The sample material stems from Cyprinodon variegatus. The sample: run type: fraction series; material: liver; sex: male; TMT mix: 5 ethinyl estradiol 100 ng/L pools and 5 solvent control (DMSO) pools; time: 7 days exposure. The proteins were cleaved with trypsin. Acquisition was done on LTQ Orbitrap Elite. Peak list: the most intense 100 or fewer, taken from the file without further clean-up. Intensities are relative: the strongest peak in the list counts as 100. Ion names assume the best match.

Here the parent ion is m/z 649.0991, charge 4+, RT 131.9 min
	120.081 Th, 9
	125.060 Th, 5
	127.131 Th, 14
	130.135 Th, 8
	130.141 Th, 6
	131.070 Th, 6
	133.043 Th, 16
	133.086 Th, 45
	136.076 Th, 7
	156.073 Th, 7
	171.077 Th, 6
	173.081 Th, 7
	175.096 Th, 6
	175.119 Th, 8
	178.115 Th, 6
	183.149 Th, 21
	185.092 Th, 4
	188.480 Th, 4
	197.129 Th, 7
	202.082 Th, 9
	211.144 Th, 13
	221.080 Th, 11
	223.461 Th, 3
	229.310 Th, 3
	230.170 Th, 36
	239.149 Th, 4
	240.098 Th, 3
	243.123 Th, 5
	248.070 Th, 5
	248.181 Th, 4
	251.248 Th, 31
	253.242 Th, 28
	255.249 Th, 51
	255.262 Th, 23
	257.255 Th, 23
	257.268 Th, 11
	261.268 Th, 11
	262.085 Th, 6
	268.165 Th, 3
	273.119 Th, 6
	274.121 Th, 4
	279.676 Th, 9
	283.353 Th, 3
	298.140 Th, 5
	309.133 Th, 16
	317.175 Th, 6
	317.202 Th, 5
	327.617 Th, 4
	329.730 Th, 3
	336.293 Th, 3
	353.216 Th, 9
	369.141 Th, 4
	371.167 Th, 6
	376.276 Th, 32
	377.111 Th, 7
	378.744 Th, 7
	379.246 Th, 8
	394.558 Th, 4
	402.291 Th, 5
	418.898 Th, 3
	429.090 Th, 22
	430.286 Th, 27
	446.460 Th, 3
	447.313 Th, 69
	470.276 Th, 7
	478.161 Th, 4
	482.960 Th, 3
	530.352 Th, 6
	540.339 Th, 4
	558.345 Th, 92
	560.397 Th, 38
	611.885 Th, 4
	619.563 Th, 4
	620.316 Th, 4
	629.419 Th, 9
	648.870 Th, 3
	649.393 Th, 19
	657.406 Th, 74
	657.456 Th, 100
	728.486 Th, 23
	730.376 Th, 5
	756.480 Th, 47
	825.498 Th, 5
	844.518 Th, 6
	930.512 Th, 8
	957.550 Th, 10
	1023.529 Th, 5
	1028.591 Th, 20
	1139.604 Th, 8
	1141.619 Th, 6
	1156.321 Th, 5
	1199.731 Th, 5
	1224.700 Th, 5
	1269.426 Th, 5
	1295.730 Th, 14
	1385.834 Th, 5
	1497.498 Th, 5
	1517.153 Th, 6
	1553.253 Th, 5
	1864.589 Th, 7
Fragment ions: y1 +K[+229.1629] at 376.28; y2 +A at 447.31; y3 +L at 560.40; y5 +AP at 728.49; b1 +[+229.1629]-S at 317.20; b2 +L at 430.29; b3 +Q at 558.35; b5 +VV at 756.48; b7 +SN at 957.55; b8 +A at 1028.59; b3-H2O at 540.34; b6-H2O at 825.50; a2 at 402.29; a3 at 530.35; internal-PL-CO at 183.15; internal-SN at 202.08; internal-PL at 211.14; internal-SC[+57.0215] at 248.07; internal-C[+57.0215]T at 262.09; internal-SNA at 273.12; internal-C[+57.0215]L at 274.12; internal-APLA at 353.22; internal-TN[+0.9840]C[+57.0215] at 377.11; internal-C[+57.0215]TTN[+0.9840] at 478.16; C(cam) immonium at 133.04; tag ion at 230.17; reporter ion at 127.13; reporter ion at 130.14; reporter ion at 130.14
Hits:
1) [+229.1629]-SLQVVSNASC[+57.0215]TTN[+0.9840]C[+57.0215]LAPLAK[+229.1629] | 90%
Mods: a TMT 6/10/11-plex tag on the N-terminus, carbamidomethylation on C10, deamidation on N13, carbamidomethylation on C14 and a TMT 6/10/11-plex tag on K20
Chemical formula: C104[13C]8H191N27[15N]2O36S2
Calculated mass: 2592.3657 Da
Precursor error: +0.6 ppm
Backbone bonds with an ion: 10 of 19
Organism: Cyprinodon variegatus
Residues the ladder does not order: S6-N7, S9-L15, A16-P17